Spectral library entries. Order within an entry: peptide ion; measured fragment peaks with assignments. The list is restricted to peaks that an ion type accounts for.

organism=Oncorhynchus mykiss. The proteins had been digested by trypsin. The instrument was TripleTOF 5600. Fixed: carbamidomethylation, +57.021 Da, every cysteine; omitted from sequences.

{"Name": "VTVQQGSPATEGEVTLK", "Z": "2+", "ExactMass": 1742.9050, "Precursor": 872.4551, "ions": [[201.1222,113,"b2"],[228.1313,229,"int. VQ"],[252.1326,229,"int. PAT-H2O"],[257.1248,283,"int. QQ"],[270.1438,229,"int. PAT"],[556.3011,170,"b5"],[646.3898,229,"y6"],[763.3932,113,"y15-H2O++"],[775.4211,170,"y7"],[876.4546,319,"y8"],[947.5217,226,"y9"],[969.5029,113,"b10"],[1044.5555,999,"y10"],[1131.6071,635,"y11"],[1170.5814,230,"y12-H2O"],[1188.5994,914,"y12"],[1298.6515,170,"y13-H2O"],[1299.6200,807,"y13-NH3"],[1316.6523,521,"y13"],[1427.7134,399,"y14-NH3"],[1444.7020,170,"y14"]]}
P(correct): 99%

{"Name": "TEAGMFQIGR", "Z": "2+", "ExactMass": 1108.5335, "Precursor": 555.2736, "ions": [[203.1030,233,"a2"],[231.0974,148,"b2"],[232.1383,64,"y2"],[302.1372,84,"b3"],[345.2310,105,"y3"],[620.3488,287,"y5"],[637.2704,62,"b6"],[751.3936,104,"y6"],[808.4182,506,"y7"],[879.4525,999,"y8"]]}
P(correct): 99%

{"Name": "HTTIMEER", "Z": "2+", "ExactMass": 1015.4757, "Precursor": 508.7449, "ions": [[211.1183,71,"a2"],[221.1060,63,"b2-H2O"],[239.1152,234,"b2"],[304.1629,355,"y2"],[316.1862,32,"int. TTI"],[322.1526,32,"b3-H2O"],[499.7404,921,"precursor-H2O++"],[564.2419,121,"y4"],[584.2764,32,"b5"],[677.3253,120,"y5"],[695.3267,48,"b6-H2O"],[713.3223,27,"b6"],[760.3660,73,"y6-H2O"],[761.3370,40,"y6-NH3"],[778.3780,993,"y6"],[861.4073,47,"y7-H2O"],[879.4298,999,"y7"]]}
P(correct): 99%

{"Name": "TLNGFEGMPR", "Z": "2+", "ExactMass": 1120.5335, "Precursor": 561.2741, "ions": [[215.1382,245,"b2"],[255.1472,177,"y2-NH3"],[272.1721,288,"y2"],[319.1390,52,"int. NGF"],[386.2050,59,"b4"],[460.2374,518,"y4"],[552.2662,95,"precursor-H2O++"],[572.2559,37,"y5-NH3"],[589.2737,548,"y5"],[736.3491,252,"y6"],[793.3653,999,"y7"],[889.4026,51,"y8-H2O"],[890.3871,403,"y8-NH3"],[907.4101,51,"y8"],[1003.4751,37,"y9-NH3"],[1020.5088,44,"y9"]]}
P(correct): 99%